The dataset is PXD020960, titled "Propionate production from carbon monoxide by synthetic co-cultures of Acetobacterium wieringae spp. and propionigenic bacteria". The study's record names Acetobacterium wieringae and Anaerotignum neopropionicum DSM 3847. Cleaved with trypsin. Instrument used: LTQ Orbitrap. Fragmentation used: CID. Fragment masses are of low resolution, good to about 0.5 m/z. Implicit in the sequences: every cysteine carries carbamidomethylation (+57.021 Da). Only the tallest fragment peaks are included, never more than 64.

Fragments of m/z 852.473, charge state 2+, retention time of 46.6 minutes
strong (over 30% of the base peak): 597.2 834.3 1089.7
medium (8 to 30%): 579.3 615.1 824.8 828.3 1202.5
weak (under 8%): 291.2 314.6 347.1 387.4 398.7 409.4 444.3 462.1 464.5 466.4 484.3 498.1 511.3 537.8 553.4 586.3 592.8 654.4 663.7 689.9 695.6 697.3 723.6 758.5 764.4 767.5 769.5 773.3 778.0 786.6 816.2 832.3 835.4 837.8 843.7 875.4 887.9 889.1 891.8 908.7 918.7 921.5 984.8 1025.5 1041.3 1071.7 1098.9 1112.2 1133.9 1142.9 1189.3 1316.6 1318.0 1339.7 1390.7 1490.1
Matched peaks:
- y10, 1089.7
- b6-H2O, 597.2
- b6, 615.1
- y11, 1202.5
- y7, 758.5
- b13-H2O, 1339.7
- b5-H2O, 484.3
- y13, 1390.7
- y8, 921.5
- y10-H2O, 1071.7
- y3, 347.1
What it could be:
- TLVSTLPAYLNALDGR, probability 0.90
Modifications: none; Chemical formula: C76H126N20O24; Intensity explained: 43%; Bond coverage: 6 of 15; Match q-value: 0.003; Taxon: Acetobacterium wieringae; Observed mass: 1702.931 Da; Order not shown by the fragments: T1-V3, S4-T5, P7-A8, L10-L13, D14-R16